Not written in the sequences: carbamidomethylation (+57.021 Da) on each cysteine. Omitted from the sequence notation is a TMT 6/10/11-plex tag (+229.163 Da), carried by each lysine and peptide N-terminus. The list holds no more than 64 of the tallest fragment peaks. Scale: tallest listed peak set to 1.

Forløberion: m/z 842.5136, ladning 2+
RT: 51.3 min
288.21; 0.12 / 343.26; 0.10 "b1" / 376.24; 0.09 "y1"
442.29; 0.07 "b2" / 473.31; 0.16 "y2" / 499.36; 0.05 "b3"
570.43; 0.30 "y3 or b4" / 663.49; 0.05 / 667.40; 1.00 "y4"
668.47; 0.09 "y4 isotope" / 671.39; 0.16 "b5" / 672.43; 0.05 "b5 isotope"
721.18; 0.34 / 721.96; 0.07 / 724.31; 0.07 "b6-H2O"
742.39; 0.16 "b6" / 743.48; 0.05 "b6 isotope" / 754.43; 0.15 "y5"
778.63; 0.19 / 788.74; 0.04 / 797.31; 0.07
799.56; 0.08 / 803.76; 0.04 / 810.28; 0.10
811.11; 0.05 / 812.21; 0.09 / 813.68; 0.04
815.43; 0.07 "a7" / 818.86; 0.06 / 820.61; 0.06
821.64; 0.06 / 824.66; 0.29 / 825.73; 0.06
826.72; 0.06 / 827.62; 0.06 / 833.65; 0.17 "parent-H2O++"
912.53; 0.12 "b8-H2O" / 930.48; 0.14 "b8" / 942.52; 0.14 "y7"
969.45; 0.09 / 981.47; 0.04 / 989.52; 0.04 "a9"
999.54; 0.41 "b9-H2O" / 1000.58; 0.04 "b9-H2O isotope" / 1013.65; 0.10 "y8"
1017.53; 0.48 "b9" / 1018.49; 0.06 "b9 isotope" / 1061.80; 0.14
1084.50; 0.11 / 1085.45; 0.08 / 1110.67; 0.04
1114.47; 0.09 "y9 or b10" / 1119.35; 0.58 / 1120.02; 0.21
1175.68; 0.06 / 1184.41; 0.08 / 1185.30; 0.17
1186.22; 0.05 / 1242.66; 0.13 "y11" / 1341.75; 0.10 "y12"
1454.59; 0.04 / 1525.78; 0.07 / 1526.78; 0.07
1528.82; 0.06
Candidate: LVGATATSSPPPK
P(correct): 0.99
Modified residues: only the fixed ones
Chemical formula: C70[13C]8H132N16[15N]2O22
Matched intensity: 55%
Backbone bonds with an ion: 9 of 12
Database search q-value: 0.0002
From protein: UAP56-interacting factor (FYTTD1, Q96QD9)
Protein positions: 8-20
Species: Homo sapiens
Neutral mass: 1683.013 Da
Order not shown by the fragments: A4-T5, T7-S8

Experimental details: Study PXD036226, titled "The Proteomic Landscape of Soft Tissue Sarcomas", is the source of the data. Source species: Homo sapiens. Proteomic profiling of formalin-fixed paraffin-embedded tumour specimens from 321 soft tissue sarcoma patients across 11 histological subtypes, to find molecular subgroups and prognostic signatures. Samples were multiplexed with TMT 11-plex alongside a pooled reference channel and fractionated, so each run holds a mix of patients. The sample: material: formalin-fixed paraffin-embedded tumour tissue; clinical group: soft tissue sarcoma; mixed: 10 sarcoma patient samples plus pooled reference; fraction: high-pH fraction 05. enzyme=trypsin. Instrument used: Orbitrap Fusion Lumos. Fragmentation used: CID. Fragment masses are of low resolution, good to about 0.5 m/z.